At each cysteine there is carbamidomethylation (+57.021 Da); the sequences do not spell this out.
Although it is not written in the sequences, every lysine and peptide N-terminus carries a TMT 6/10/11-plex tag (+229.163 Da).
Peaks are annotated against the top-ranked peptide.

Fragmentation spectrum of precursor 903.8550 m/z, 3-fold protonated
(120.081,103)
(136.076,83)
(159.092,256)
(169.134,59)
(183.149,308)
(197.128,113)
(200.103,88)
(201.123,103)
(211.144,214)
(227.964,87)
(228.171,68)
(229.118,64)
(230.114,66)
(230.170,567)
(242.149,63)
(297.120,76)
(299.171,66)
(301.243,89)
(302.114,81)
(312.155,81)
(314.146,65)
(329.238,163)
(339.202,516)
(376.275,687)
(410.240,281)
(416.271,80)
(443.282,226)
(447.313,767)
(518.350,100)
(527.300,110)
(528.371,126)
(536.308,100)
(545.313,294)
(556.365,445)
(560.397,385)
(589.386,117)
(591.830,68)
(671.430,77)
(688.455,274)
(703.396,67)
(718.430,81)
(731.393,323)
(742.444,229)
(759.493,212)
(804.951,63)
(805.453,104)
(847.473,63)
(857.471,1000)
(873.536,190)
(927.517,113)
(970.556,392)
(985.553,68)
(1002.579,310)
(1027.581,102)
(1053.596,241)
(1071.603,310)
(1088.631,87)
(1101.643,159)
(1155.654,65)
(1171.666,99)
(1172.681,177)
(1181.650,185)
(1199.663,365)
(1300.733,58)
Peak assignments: y1 at 376.275 | y2 at 447.313 | y3 at 560.397 | y4 at 688.455 | y5 at 759.493 | y6 at 873.536 | y7 at 1002.579 | y8 at 1101.643 | y9 at 1172.681 | y10 at 1300.733 | b1 at 329.238 | b2 at 443.282 | b3 at 556.365 | b4 at 742.444 | b5 at 857.471 | b6 at 970.556 | b7 at 1071.603 | b8 at 1199.663 | y4-NH3 at 671.430 | y7-NH3 at 985.553 | y9-NH3 at 1155.654 | b7-H2O at 1053.596 | b8-H2O at 1181.650 | a1 at 301.243 | a3 at 528.371 | a8 at 1171.666 | PL-CO internal at 183.149 | QA internal at 200.103 | DL-CO internal at 201.123 | PL internal at 211.144 | DL internal at 229.118 | TQ internal at 230.114 | LQ internal at 242.149 | QAV internal at 299.171 | WD internal at 302.114 | NAQ internal at 314.146 | QPL internal at 339.202 | PLQA internal at 410.240 | imm. W at 159.092 | tag ion at 230.170
Candidates, best first:
1. VNIWDLTQPLQAVENAQLAK (confidence 90%)
Mods: only the fixed ones; Molecular formula: C117[13C]8H203N29[15N]2O35; Matched intensity: 80%; Backbone bonds with an ion: 18 of 19; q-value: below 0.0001; Protein match: Glutamate-rich WD repeat-containing protein 1 (l(2)09851, Q8SYL1); Observed mass: 2708.543 Da

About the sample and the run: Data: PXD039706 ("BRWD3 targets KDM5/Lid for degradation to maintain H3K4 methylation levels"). The sample was taken from Drosophila melanogaster. Experimental condition: material: embryos; time: 18-24 h after egg laying; extract: anti-HA immunoprecipitation; mixed conditions: BRWD3-HA IP and Oregon-R control IP, 3 replicates each. Digestion enzyme: trypsin. Recorded with HCD fragmentation (instrument: Orbitrap Fusion).